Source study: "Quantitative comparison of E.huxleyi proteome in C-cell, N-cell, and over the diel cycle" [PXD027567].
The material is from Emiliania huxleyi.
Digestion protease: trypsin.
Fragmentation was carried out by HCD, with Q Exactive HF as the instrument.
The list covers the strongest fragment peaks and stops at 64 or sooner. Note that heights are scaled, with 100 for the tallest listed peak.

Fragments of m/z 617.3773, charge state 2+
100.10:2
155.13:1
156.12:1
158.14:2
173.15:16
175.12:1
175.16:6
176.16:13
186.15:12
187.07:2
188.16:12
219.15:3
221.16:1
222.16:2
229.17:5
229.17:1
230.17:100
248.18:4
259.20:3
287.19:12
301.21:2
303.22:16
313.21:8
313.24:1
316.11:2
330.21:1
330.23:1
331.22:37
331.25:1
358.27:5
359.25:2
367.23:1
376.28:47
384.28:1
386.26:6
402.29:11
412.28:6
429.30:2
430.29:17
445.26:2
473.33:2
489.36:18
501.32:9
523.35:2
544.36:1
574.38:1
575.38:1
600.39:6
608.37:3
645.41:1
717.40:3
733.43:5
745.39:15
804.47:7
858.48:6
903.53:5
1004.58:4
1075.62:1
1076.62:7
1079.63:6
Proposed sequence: (tmt)-TVADEIK(tmt)
Conf.: 95%
Molecular formula: C49[13C]8H98N10[15N]2O17
Explained intensity: 68%
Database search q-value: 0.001
Organism: Emiliania huxleyi
Measured neutral mass: 1232.740 Da
What each peak is:
230.17	whole tag
376.28	y1
331.22	b1
489.36	y2
430.29	b2
303.22	a1
745.39	b5
402.29	a2
501.32	b3
804.47	y5
600.39	y3-H2O
412.28	b2-H2O
858.48	b6
733.43	y4
358.27	y1-H2O
903.53	y6
717.40	a5
608.37	precursor-H2O²⁺
316.11	ADE internal
473.33	a3
187.07	AD internal
359.25	y1-NH3